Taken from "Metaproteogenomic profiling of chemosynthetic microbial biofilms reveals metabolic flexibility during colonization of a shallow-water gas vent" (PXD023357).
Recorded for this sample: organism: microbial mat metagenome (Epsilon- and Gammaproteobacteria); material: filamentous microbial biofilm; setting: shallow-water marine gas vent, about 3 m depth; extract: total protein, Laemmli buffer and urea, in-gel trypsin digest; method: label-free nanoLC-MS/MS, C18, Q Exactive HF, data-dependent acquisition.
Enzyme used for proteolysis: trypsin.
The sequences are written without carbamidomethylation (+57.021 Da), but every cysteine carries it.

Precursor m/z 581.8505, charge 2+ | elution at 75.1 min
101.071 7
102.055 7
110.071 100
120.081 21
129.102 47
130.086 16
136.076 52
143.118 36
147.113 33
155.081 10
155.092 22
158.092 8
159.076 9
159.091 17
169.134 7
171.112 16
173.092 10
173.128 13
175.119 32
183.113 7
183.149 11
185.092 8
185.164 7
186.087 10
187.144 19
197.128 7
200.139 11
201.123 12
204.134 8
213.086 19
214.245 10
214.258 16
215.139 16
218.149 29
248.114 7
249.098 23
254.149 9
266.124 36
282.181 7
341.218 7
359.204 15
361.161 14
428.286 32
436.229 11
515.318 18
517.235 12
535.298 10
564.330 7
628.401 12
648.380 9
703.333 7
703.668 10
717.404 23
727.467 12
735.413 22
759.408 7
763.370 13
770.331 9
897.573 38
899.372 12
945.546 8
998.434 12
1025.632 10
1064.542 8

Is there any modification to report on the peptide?
No, nothing to report.

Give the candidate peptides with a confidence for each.
HQGIVLSPIAK
Confidence in the match: firm, 99%

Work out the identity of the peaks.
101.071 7 imm Q
102.055 7 ?
110.071 100 imm H
120.081 21 ?
129.102 47 y1-H2O+
130.086 16 y1-NH3+
136.076 52 ?
143.118 36 internal-GI-CO
147.113 33 y1+
155.081 10 ?
155.092 22 ?
158.092 8 internal-QG-CO
159.076 9 ?
159.091 17 ?
169.134 7 ?
171.112 16 internal-GI
173.092 10 ?
173.128 13 ?
175.119 32 ?
183.113 7 ?
183.149 11 ?
185.092 8 internal-SP
185.164 7 ?
186.087 10 internal-QG
187.144 19 ?
197.128 7 ?
200.139 11 y2-H2O+
201.123 12 y2-NH3+
204.134 8 ?
213.086 19 ?
214.245 10 ?
214.258 16 ?
215.139 16 ?
218.149 29 y2+
248.114 7 b2-H2O+
249.098 23 b2-NH3+
254.149 9 ?
266.124 36 b2+
282.181 7 internal-PIA
341.218 7 ?
359.204 15 b7-H2O++
361.161 14 ?
428.286 32 y4+
436.229 11 b4+
515.318 18 y5+
517.235 12 ?
535.298 10 b5+
564.330 7 ?
628.401 12 y6+
648.380 9 b6+
703.333 7 ?
703.668 10 ?
717.404 23 b7-H2O+
727.467 12 y7+
735.413 22 b7+
759.408 7 ?
763.370 13 ?
770.331 9 ?
897.573 38 y9+
899.372 12 ?
945.546 8 b9+
998.434 12 ?
1025.632 10 y10+
1064.542 8 ?

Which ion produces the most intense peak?
The annotation at m/z 110.071 is imm H, which stands for the immonium ion of histidine.

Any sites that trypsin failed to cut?
The peptide contains none.